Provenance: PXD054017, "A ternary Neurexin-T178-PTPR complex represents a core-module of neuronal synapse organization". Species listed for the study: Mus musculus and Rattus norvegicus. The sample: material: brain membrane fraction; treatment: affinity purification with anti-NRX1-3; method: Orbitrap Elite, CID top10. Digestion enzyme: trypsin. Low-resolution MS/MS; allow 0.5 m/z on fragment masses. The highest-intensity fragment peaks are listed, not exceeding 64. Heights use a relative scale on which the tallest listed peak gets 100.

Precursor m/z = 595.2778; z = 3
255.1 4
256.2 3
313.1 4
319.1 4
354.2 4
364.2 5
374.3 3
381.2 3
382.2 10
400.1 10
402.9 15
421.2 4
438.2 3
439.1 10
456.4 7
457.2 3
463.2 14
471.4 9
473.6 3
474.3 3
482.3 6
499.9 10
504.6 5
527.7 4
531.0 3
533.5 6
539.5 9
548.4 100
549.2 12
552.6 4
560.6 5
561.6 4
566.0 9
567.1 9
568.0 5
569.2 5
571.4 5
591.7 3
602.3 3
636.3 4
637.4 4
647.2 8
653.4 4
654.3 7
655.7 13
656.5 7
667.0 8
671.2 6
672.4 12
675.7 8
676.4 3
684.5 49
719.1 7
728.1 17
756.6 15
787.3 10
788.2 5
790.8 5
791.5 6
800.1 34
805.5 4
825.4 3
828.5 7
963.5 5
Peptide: QGSGSGQSPGHGQRGSGSR
Estimated confidence: firm
Mods: none
Precursor mass error: +0.6 ppm
Backbone bonds with an ion: 13 of 18
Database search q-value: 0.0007
Protein match: Hornerin (HRNR, Q86YZ3)
Taxon: Homo sapiens
Marked peaks: 255.1 is b3-H2O | 313.1 is b4-NH3 | 319.1 is y3 | 400.1 is b5-NH3 | 402.9 is y8++ | 463.2 is y5 | 471.4 is y9++ | 474.3 is b6 | 499.9 is y10++ | 548.4 is y11++ | 655.7 is y13++ | 671.2 is b8-H2O | 672.4 is b8-NH3 | 684.5 is y14++ | 728.1 is y15++ | 756.6 is y16++ | 800.1 is y17++ | 805.5 is b18++ | 828.5 is y18++